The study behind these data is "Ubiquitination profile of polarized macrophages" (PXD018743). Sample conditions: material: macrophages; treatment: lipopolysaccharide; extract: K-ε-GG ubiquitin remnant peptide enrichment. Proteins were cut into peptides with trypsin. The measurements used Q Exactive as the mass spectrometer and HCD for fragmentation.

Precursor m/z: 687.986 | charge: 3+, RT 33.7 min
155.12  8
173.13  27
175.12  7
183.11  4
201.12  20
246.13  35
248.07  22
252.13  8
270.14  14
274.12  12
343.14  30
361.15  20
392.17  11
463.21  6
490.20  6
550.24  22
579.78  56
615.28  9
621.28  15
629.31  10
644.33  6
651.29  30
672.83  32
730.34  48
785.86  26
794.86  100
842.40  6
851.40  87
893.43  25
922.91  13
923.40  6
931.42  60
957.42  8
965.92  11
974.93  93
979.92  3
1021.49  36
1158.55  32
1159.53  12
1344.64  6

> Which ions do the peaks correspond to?
y1 +R 175.12, y3 +GC[Carbamidomethyl] 392.17, y4 +A 463.21, y5 +S 550.24, y6 +T 651.29, y7 +K[GG] 893.43, y8 +Q 1021.49, y9 +H 1158.55, y9(2+) 579.78, y10(2+) +V 629.31, y11 +S 1344.64, y11(2+) 672.83, y12(2+) +D 730.34, y13(2+) +E 794.86, y14(2+) +L 851.40, y15(2+) +C[Carbamidomethyl] 931.42, y15(3+) 621.28, y16(2+) +S 974.93, b2 +IS 201.12, b3 +C[Carbamidomethyl] 361.15, y13-H2O(2+) 785.86, y14-H2O(2+) 842.40, y15-NH3(2+) 922.91, b2-H2O 183.11, b3-H2O 343.14, a2 173.13, int C[Carbamidomethyl]L-CO 246.13, int SC[Carbamidomethyl] 248.07, int C[Carbamidomethyl]L 274.12, int SC[Carbamidomethyl]LE 490.20

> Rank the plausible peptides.
ISC[Carbamidomethyl]LEDSVHQK[GG]TSAGC[Carbamidomethyl]R (very strong)